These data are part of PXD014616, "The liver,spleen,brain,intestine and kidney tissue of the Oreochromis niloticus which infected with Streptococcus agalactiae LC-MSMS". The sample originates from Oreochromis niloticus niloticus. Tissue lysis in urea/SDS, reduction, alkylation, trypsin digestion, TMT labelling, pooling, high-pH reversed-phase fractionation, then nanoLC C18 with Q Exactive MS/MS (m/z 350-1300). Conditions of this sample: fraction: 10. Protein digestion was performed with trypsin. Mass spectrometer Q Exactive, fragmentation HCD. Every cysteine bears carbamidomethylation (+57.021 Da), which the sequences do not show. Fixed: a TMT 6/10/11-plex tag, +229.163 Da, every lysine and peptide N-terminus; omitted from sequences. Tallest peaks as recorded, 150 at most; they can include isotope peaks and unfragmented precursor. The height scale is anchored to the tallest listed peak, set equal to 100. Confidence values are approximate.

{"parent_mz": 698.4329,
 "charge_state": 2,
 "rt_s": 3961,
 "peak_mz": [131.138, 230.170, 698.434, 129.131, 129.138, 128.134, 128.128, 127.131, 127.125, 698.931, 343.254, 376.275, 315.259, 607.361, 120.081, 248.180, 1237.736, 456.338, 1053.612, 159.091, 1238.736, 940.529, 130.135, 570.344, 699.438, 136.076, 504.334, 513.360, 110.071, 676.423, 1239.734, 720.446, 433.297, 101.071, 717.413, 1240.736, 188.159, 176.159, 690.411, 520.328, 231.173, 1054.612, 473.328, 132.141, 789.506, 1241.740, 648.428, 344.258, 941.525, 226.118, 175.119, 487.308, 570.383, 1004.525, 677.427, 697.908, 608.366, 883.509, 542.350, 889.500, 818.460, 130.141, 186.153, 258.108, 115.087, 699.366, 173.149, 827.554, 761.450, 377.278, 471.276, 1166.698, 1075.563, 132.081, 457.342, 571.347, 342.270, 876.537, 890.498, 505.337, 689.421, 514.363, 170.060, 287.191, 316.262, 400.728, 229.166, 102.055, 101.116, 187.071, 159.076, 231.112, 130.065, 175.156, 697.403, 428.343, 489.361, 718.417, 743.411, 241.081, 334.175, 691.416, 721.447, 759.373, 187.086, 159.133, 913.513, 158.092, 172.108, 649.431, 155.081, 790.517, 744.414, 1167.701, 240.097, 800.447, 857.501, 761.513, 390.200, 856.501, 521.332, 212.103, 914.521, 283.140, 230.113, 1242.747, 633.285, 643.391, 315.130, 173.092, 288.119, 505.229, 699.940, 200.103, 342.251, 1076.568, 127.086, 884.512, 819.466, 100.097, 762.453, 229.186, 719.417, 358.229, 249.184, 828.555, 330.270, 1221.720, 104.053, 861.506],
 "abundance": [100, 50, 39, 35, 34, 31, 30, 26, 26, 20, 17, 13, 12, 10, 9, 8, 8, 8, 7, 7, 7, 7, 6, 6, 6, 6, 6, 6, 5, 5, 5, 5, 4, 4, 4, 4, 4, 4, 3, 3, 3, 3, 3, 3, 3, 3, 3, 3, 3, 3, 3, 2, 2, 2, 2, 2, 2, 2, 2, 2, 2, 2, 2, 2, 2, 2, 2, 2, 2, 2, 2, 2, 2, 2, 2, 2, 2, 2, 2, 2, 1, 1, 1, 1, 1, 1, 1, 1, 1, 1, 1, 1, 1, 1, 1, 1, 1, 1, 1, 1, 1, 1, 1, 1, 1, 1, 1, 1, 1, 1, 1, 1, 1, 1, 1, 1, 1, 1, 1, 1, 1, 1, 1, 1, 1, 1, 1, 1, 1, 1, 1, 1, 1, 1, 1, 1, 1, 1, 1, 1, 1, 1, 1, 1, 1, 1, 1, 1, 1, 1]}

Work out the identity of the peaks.
| m/z | ion |
|---|---|
| 376.28 | y1 +K |
| 433.30 | y2 +G |
| 520.33 | y3 +S |
| 607.36 | y4 +S |
| 720.45 | y5 +I |
| 883.51 | y6 +Y |
| 940.53 | y7 +G |
| 1053.61 | y8 +L |
| 343.25 | b1 +I |
| 456.34 | b2 +L |
| 513.36 | b3 +G |
| 676.42 | b4 +Y |
| 789.51 | b5 +I |
| 876.54 | b6 +S |
| 315.26 | a1 |
| 428.34 | a2 |
| 648.43 | a4 |
| 761.51 | a5 |
| 698.43 | p^2 |
| 334.18 | internal LGY |
| 136.08 | imm Y |
| 230.17 | cleaved tag |
| 127.13 | reporter |
| 127.13 | reporter |
| 128.13 | reporter |
| 128.13 | reporter |
| 129.13 | reporter |
| 129.14 | reporter |
| 130.14 | reporter |
| 130.14 | reporter |
| 131.14 | reporter |
| 132.14 | reporter M+1 |
| 231.17 | cleaved tag M+1 |
| 316.26 | a1 M+1 |
| 344.26 | b1 M+1 |
| 377.28 | y1 M+1 |
| 457.34 | b2 M+1 |
| 514.36 | b3 M+1 |
| 521.33 | y3 M+1 |
| 608.37 | y4 M+1 |
| 649.43 | a4 M+1 |
| 677.43 | b4 M+1 |
| 698.93 | p^2 M+1 |
| 699.44 | p^2 M+2 |
| 699.94 | p^2 M+3 |
| 721.45 | y5 M+1 |
| 884.51 | y6 M+1 |
| 941.53 | y7 M+1 |
| 1054.61 | y8 M+1 |

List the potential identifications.
ILGYISSGK (0.99)

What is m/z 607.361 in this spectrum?
The peak at m/z 607.361 is the ion y4, which here means the last 4 residues (SSGK), charge 1+.

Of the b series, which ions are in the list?
b1, b2, b3, b4, b5 and b6.

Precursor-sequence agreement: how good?
Theoretical m/z = 698.4342, thus error = -1.9 ppm.